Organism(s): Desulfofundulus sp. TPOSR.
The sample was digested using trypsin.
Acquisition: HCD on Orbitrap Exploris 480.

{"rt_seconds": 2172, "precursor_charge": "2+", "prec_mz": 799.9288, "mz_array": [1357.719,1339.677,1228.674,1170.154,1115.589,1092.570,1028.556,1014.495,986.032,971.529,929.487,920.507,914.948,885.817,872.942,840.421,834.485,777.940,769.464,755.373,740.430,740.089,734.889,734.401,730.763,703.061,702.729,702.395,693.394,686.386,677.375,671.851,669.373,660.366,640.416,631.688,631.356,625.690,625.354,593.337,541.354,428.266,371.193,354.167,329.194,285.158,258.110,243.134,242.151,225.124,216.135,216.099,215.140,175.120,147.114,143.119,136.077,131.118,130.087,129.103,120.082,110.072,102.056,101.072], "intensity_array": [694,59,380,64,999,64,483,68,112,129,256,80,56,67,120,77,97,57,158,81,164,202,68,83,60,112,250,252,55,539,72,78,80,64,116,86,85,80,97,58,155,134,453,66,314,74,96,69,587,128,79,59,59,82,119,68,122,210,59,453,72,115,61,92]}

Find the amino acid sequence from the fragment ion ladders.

Neutral precursor mass: 1597.843 Da, from m/z 799.9288 at charge 2+.

In the y series, reading runs from the C-terminus and begins at water plus a proton (19.018):
y1 175.120: +156.102 = R
y3 329.194: +154.074 = a mass that would fit G + P
y4 428.266: +99.072 = V
y5 541.354: +113.088 = L/I
y6 640.416: +99.062 = V
y7 769.464: +129.048 = E
y? 971.529: +202.065 = a mass that would fit A + M, or C + V, or D + S
y? 1028.556: +57.027 = G
y? 1115.589: +87.033 = S
y? 1228.674: +113.085 = L/I
y? 1357.719: +129.045 = E
How far from the last y ion to MH+? 241.13 = a mass that would fit L/I + Q

Reading the b ions from the N-terminus, with a proton (1.007) as the start:
b2 242.151: +241.144 = a mass that would fit L/I + Q
b3 371.193: +129.042 = E

Sequence with mass gaps: [241.144 Da]ELSG[202.065 Da]EVLV[154.074 Da]R. Each L may be isoleucine.

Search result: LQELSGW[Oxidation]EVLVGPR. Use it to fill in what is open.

- LQ: calculated 241.143, observed 241.144
- W[Oxidation]: calculated 202.074, observed 202.065
- GP: calculated 154.074, observed 154.074
Peptide mass: 1597.846 Da (calculated).

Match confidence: strong
Peak identities: 101.072 imm(Q), 102.056 imm(E), 175.120 y1, 215.140 internal EL-CO, 225.124 b2-NH3, 242.151 b2, 243.134 internal EL, 258.110 internal QE, 329.194 y3, 354.167 b3-NH3, 371.193 b3, 428.266 y4, 541.354 y5, 640.416 y6, 769.464 y7, 971.529 y8, 1028.556 y9, 1115.589 y10, 1228.674 y11, 1357.719 y12